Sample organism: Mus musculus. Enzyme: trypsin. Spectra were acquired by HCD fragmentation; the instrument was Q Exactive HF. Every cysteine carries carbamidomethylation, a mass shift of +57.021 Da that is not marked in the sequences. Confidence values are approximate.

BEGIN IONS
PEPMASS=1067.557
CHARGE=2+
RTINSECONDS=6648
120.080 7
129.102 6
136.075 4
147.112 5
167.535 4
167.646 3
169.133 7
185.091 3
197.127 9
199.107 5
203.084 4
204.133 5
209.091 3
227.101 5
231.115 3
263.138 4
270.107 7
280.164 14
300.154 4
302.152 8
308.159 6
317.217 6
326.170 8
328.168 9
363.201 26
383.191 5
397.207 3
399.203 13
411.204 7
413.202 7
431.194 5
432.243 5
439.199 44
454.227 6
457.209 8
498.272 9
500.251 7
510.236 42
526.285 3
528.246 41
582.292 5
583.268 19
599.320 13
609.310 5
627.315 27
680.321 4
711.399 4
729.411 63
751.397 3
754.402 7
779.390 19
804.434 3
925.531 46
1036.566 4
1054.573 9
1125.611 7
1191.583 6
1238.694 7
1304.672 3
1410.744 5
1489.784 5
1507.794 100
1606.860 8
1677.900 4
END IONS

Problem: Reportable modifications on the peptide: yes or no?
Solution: None to report.

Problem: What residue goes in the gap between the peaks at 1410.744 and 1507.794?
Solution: The residue mass of proline (P) is 97.053, which matches the gap of 97.050.

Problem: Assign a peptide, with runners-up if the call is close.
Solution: EPVMAVPGDLAEPVPSLDLGK
Est. probability: 99%

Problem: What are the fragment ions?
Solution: 129.102 [y1-H2O]; 147.112 [y1]; 169.133 [internal PV-CO]; 185.091 [internal PS]; 197.127 [internal PV]; 199.107 [a2]; 203.084 [internal MA]; 204.133 [y2]; 209.091 [b2-H2O]; 227.101 [b2]; 231.115 [internal VM]; 270.107 [internal PGD]; 300.154 [internal DLA]; 302.152 [internal VMA]; 308.159 [b3-H2O]; 317.217 [y3]; 326.170 [b3]; 328.168 [internal PVM]; 383.191 [internal PGDL]; 397.207 [internal AEPV]; 399.203 [internal PVMA]; 413.202 [internal PSLD]; 432.243 [y4]; 439.199 [b4-H2O]; 454.227 [internal PGDLA]; 457.209 [b4]; 498.272 [internal PVMAV]; 500.251 [a5]; 510.236 [b5-H2O]; 526.285 [internal PSLDL]; 528.246 [b5]; 583.268 [internal PGDLAE]; 599.320 [a6]; 609.310 [b6-H2O]; 627.315 [b6]; 711.399 [y7-H2O]; 729.411 [y7]; 754.402 [y15 2+]; 925.531 [y9]; 1036.566 [y10-H2O]; 1054.573 [y10]; 1125.611 [y11]; 1238.694 [y12]; 1410.744 [y14]; 1489.784 [y15-H2O]; 1507.794 [y15]; 1606.860 [y16]; 1677.900 [y17]

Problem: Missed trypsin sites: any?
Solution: Missed cleavages: none.

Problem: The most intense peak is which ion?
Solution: At m/z 1507.794 the ion is y15, which denotes the last 15 residues (PGDLAEPVPSLDLGK), charge 1+.

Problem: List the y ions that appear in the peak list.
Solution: y1, y2, y3, y4, y7, y9, y10, y11, y12, y14, y15, y16 and y17.